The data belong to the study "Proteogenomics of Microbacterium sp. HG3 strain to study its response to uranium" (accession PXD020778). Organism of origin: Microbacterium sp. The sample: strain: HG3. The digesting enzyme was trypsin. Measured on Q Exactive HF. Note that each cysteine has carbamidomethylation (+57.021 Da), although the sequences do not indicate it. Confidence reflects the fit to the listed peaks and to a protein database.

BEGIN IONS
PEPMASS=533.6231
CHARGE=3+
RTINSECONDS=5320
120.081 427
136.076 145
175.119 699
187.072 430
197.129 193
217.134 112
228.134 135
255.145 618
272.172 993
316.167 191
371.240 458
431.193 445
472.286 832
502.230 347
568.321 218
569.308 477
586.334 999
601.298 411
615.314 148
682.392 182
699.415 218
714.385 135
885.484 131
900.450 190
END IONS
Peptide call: VPFADALGELNTVPR (high)
Molecular formula: C72H115N19O22
Precursor error: +0.7 ppm
Bonds covered: 9 of 14
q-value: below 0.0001
Source protein: 6-phosphofructokinase (NMQ05_10515, A0ACD4B289)
Location: 317-331
Residues whose order the peaks leave open: V1-P2, F3-A6, G8-E9
What each peak is: 175.119 (y(1)) | 272.172 (y(2)) | 371.240 (y(3)) | 472.286 (y(4)) | 586.334 (y(5)) | 699.415 (y(6)) | 885.484 (y(8)) | 197.129 (b(2)) | 601.298 (b(6)) | 714.385 (b(7)) | 900.450 (b(9)) | 255.145 (y(2)-NH3) | 228.134 (y(4)-NH3(2+)) | 568.321 (y(5)-H2O) | 569.308 (y(5)-NH3) | 682.392 (y(6)-NH3) | 187.072 (internal AD) | 316.167 (internal PFA) | 431.193 (internal PFAD) | 502.230 (internal PFADA) | 615.314 (internal PFADAL) | 120.081 (imm F)